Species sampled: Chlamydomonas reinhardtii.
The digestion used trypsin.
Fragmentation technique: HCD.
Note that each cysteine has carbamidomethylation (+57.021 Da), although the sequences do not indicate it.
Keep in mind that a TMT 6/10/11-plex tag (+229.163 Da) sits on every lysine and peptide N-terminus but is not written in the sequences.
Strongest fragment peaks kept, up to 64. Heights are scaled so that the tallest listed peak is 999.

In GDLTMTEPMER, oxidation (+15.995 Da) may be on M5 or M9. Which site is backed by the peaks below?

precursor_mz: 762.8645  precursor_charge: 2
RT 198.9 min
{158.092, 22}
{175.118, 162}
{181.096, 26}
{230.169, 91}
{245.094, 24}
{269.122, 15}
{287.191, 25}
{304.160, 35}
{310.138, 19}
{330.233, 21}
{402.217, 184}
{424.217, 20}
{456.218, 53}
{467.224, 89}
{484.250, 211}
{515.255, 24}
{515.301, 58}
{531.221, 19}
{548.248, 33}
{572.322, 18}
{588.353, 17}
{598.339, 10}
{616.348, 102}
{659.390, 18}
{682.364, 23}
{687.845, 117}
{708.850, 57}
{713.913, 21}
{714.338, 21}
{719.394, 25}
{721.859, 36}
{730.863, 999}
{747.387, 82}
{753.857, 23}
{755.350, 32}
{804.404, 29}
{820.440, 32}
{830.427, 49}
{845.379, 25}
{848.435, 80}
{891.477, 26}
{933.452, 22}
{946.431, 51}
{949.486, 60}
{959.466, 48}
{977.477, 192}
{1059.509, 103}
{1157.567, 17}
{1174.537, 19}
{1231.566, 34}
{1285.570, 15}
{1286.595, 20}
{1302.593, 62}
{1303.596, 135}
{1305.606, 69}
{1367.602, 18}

Agreement with b5 at 747.387, b6 at 848.435 and b7 at 977.477 is found for M9 but not for M5. The modified residue is M9: GDLTMTEPM[Oxidation]ER.

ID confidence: confident, 99%
Annotation:
  158.09 y1-NH3
  175.12 y1
  230.17 intact tag
  287.19 b1
  304.16 y2
  402.22 b2
  484.25 y4-CH4SO
  515.30 b3
  531.22 y4-NH3
  548.25 y4
  588.35 a4
  598.34 b4-H2O
  616.35 b4
  714.34 y6-CH4SO
  719.39 a5
  730.86 prec-CH4SO++
  747.39 b5
  753.86 prec-H2O++
  820.44 a6
  830.43 b6-H2O
  845.38 y7-CH4SO
  848.44 b6
  946.43 y8-CH4SO
  949.49 a7
  959.47 b7-H2O
  977.48 b7
  1059.51 y9-CH4SO
  1157.57 b9-CH4SO
  1174.54 y10-CH4SO